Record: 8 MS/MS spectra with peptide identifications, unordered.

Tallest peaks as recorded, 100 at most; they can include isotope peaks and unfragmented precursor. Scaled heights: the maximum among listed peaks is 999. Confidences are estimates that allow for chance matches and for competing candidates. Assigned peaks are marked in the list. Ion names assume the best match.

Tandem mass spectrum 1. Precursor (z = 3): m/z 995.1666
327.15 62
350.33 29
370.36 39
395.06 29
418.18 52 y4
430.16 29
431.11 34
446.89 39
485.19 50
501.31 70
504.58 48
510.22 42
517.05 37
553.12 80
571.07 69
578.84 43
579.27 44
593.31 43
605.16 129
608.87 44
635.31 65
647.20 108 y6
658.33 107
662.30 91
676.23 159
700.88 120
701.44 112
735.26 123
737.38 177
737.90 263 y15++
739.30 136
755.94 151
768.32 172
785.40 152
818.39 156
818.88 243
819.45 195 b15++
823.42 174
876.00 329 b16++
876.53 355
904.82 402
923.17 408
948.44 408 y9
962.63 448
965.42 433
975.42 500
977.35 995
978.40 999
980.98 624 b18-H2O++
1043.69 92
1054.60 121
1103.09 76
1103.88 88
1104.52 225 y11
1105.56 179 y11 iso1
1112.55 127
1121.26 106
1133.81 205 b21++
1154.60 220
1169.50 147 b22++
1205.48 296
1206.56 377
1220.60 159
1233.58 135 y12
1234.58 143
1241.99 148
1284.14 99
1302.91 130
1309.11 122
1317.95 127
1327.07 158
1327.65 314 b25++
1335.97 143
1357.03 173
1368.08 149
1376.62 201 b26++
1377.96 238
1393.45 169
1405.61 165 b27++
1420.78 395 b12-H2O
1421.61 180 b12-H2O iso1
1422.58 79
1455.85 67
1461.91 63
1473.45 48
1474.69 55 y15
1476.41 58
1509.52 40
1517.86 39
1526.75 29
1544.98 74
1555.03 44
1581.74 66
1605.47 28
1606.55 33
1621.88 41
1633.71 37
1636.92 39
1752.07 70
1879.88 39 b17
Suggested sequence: ELLQEVLLKNEEAAGIEVGDDADNSVGR
How sure: fairly confident
PTMs: none
Matched intensity: 26%

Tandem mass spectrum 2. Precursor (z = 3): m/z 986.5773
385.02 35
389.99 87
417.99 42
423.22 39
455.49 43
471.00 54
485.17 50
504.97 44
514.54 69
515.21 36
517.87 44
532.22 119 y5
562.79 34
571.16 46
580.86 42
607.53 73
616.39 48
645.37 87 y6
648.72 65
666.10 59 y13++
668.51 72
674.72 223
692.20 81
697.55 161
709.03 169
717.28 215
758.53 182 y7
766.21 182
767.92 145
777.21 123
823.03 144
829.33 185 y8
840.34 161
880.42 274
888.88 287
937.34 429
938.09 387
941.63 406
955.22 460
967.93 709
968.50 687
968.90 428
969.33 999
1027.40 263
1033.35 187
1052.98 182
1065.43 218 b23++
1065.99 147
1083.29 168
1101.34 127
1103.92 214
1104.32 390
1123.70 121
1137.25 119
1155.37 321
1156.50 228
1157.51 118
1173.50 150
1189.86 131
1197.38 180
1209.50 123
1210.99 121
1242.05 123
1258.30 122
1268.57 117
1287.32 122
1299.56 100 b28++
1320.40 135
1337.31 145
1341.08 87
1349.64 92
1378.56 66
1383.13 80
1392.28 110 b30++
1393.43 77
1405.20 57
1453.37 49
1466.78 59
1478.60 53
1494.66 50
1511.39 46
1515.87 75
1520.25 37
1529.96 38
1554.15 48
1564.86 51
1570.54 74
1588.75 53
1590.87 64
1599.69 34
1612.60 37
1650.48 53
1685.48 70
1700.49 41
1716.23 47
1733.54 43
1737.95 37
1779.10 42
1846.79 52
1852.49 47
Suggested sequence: YIGAGISTIGLLGAGIGIAIVFAALINGVSR
How sure: fairly confident
PTMs: none
Matched intensity: 7%

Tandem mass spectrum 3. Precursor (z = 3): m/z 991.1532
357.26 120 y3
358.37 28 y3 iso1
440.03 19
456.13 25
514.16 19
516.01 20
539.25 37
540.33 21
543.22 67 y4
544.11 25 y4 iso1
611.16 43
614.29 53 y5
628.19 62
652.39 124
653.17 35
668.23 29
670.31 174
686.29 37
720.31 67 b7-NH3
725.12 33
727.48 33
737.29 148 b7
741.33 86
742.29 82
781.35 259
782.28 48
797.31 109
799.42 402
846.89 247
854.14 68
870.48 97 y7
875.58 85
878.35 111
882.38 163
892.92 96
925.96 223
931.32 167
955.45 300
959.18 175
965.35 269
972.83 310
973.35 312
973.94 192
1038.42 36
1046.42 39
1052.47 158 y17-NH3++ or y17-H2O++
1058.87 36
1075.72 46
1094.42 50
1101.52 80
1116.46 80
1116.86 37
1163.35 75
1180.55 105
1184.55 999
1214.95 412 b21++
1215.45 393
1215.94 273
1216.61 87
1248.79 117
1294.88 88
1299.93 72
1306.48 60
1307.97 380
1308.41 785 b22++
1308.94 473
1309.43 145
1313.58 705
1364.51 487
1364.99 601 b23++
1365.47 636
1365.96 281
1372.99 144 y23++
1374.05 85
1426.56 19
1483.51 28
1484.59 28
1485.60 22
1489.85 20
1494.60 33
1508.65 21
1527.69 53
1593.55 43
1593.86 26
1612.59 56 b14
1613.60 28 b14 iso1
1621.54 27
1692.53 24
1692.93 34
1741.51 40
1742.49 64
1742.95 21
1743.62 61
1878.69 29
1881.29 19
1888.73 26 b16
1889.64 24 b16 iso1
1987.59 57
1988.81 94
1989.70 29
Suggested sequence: NLPDPTVNEENFLEEFVNQQAWIPK
How sure: fairly confident
PTMs: none
Matched intensity: 20%

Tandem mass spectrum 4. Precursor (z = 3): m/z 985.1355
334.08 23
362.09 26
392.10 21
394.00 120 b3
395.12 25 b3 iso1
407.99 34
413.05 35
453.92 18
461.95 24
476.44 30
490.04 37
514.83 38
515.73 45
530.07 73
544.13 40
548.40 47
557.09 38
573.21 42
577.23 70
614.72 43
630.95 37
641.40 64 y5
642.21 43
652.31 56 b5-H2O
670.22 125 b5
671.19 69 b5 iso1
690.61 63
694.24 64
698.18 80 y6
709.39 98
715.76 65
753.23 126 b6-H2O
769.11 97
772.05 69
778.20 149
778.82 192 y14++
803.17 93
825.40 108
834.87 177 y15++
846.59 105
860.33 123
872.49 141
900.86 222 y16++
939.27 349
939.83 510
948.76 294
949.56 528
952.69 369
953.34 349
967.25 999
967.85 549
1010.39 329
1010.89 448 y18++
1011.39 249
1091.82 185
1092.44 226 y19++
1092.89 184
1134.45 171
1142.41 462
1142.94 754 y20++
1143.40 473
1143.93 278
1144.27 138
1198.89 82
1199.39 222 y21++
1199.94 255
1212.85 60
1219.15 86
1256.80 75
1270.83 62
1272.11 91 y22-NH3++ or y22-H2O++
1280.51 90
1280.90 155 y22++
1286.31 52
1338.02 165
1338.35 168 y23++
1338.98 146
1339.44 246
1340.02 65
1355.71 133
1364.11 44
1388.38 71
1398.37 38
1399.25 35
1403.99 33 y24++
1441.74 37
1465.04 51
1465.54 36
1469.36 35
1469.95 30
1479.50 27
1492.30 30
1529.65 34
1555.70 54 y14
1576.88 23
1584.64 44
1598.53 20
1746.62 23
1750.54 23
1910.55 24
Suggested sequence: FMDYITYGYMIDNVALMITGTIHDR
How sure: confident
PTMs: none
Matched intensity: 25%

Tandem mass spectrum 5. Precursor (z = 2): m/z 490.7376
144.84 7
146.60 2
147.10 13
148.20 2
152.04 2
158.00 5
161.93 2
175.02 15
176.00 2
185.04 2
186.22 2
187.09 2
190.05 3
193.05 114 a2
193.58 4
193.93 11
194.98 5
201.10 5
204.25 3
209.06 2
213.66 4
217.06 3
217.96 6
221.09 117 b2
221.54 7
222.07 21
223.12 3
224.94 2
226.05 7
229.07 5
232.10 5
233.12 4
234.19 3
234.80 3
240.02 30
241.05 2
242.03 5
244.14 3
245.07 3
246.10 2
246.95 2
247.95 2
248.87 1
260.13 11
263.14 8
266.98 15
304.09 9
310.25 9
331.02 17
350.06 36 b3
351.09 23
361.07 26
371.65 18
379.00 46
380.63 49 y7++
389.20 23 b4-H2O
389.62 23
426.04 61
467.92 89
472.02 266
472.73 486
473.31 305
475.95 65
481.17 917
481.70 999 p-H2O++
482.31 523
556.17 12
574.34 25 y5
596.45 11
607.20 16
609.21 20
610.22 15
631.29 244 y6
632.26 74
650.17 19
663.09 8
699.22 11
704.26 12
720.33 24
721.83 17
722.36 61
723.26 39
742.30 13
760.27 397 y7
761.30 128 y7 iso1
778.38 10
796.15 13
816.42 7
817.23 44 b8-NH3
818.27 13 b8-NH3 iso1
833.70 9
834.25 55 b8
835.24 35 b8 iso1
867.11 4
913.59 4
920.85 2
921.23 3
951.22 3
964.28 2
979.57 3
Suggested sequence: GYEGNEALK
How sure: confident
PTMs: none
Matched intensity: 39%

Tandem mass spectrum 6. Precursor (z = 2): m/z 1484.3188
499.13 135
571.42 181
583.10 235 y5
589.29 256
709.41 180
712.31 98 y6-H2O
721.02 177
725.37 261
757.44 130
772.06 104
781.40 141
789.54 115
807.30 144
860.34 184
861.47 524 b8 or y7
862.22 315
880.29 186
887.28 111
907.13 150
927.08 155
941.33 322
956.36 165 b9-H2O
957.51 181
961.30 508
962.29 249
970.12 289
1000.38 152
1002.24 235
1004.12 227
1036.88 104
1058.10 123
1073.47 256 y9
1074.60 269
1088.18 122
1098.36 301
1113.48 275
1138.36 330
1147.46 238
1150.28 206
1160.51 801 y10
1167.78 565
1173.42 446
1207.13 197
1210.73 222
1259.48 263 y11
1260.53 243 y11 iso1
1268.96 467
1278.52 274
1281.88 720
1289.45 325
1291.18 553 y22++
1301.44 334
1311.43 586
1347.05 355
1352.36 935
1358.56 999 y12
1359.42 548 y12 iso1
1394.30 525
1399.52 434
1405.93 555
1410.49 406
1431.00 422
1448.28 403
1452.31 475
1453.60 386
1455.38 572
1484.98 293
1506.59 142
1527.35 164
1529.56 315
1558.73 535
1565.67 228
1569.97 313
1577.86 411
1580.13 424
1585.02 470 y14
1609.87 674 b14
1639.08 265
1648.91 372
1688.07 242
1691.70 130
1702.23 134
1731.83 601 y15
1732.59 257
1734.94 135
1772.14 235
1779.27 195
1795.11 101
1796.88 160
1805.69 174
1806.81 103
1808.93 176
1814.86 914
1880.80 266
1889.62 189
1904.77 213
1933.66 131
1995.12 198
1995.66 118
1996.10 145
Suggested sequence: SISVYTPLIYVFILVVSLVMFASSYR
How sure: fairly confident
PTMs: none
Matched intensity: 21%

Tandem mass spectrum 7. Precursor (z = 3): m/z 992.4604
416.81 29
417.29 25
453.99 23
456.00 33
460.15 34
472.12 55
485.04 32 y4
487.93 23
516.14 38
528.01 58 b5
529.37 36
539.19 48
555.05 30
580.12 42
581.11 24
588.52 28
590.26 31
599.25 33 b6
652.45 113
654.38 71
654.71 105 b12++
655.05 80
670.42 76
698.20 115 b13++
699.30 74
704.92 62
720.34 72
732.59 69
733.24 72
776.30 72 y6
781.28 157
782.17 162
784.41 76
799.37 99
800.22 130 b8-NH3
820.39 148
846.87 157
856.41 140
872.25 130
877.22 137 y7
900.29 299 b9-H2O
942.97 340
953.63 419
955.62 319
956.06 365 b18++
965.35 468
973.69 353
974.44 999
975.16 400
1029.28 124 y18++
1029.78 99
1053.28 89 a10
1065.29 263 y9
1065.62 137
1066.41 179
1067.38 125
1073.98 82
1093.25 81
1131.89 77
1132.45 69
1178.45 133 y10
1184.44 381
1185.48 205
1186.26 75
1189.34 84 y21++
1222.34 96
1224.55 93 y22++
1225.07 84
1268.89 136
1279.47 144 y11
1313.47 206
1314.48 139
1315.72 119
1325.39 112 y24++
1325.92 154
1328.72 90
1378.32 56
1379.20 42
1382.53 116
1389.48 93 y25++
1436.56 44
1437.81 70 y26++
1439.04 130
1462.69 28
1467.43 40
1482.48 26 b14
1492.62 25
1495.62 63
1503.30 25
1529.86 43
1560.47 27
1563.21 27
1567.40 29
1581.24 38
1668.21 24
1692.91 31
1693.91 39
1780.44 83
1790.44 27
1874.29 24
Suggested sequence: TPQNSADCTYNLSSTLTLTSTQYNSHK
How sure: fairly confident

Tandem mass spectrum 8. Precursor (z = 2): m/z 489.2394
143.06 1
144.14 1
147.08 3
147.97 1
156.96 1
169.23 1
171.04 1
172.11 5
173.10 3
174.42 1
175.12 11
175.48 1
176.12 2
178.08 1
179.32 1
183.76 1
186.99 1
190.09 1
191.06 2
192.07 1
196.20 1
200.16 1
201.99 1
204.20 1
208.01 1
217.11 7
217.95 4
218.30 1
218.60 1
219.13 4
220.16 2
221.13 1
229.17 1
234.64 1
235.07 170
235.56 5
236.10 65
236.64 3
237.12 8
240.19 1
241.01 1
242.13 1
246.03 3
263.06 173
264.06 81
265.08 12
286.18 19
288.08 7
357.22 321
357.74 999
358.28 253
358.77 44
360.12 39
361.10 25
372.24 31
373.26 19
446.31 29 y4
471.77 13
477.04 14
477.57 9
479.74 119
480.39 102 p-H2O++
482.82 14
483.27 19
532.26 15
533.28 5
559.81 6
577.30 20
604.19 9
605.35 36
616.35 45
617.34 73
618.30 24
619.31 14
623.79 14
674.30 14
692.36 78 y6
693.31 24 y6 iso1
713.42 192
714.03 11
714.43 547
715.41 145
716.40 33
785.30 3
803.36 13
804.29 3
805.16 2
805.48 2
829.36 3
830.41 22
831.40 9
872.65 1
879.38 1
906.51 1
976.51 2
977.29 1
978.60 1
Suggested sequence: DGLDMSAIR
How sure: fairly confident
PTMs: none
Matched intensity: 6%

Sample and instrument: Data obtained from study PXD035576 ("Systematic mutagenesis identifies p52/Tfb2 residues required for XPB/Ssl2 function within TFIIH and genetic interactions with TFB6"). This one is from Saccharomyces cerevisiae. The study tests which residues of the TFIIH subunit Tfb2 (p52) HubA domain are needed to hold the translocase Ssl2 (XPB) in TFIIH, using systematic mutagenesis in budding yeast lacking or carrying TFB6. Proteins were subjected to digestion with trypsin. The instrument in this experiment was Orbitrap Eclipse. The fragment scans are low resolution (about ±0.5 m/z).